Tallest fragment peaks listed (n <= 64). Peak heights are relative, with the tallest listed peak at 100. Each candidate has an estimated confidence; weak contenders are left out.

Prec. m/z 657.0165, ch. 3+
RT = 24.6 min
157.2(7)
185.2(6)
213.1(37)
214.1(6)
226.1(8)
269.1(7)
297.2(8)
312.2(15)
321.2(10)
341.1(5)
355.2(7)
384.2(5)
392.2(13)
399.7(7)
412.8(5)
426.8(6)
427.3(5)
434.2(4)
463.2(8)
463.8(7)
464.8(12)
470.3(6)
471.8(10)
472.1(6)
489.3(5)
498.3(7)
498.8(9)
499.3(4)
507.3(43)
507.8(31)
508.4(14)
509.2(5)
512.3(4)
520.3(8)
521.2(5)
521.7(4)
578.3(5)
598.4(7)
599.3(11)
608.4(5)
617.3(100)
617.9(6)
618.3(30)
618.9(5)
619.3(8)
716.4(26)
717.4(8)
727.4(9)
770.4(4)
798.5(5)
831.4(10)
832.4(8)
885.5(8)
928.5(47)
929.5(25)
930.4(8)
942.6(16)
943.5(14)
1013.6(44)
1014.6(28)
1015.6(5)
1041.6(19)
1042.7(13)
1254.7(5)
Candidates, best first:
* AIREKEASGVPDVPGAASSK - 99%
Monoisotopic mass: 1968.0276 Da; Observed mass: 1968.028 Da; Residues the ladder does not order: A1-I2, S18-K20
Marked peaks: 157.2 (a2) | 185.2 (b2) | 321.2 (y3) | 341.1 (b3) | 392.2 (y4) | 399.7 (b7 2+) | 463.2 (y5) | 464.8 (y10 2+) | 470.3 (b4) | 471.8 (b9 2+) | 512.3 (b10-H2O 2+) | 520.3 (y6) | 598.4 (b5) | 599.3 (y7-H2O) | 617.3 (y7) | 716.4 (y8) | 717.4 (y8 iso1) | 727.4 (b6) | 770.4 (a7) | 798.5 (b7) | 831.4 (y9) | 885.5 (b8) | 928.5 (y10) | 929.5 (y10 iso1) | 942.6 (b9) | 1041.6 (b10) | 1042.7 (b10 iso1)

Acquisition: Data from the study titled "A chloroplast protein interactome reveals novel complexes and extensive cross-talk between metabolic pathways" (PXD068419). The sample material stems from Chlamydomonas reinhardtii. The sample: material: cells; genotype: expressing Venus-3xFLAG-tagged chloroplast protein; treatment: anti-FLAG affinity purification; medium: TP medium, air bubbling, 150 umol photons m-2 s-1 light; extract: FLAG pull-down eluate, in-gel tryptic digest. Digested with trypsin. Measured on Orbitrap Fusion Lumos. MS2 resolution: low (0.5 m/z tolerance).